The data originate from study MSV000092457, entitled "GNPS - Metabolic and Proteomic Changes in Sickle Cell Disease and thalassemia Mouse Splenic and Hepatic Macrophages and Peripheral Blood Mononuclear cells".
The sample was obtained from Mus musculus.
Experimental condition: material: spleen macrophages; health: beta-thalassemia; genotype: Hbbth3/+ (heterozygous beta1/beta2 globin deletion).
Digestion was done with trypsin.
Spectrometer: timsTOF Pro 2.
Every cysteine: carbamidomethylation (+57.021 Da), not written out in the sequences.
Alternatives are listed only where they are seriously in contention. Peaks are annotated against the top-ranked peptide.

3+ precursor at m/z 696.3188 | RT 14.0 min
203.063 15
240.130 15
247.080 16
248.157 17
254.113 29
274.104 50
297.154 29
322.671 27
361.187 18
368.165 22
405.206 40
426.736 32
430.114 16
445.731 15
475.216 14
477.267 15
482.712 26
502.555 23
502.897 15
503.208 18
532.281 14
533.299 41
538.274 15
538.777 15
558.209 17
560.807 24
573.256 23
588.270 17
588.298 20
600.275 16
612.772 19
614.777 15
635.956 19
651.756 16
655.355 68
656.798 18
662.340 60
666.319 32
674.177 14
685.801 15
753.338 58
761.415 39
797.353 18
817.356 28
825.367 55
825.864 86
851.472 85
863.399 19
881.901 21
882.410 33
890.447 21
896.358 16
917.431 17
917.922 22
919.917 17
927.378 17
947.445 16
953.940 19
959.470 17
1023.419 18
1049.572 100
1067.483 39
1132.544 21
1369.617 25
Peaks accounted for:
405.206: y3
533.299: y4
662.340: y5
761.415: y6
890.447: y7
445.731: y7^2
612.772: y10^2
753.338: y13^2
825.367: y15^2
881.901: y16^2
917.431: y17^2
254.113: b3
863.399: b10
1023.419: b11
322.671: y5-H2O^2
959.470: y8-H2O
503.208: b11-H2O^2
825.864: y15^2+i
882.410: y16^2+i
Proposed peptide: (-18.01)-EAAALGSHGSCSSEVEKETR
Confidence: 0.70
Could also be: none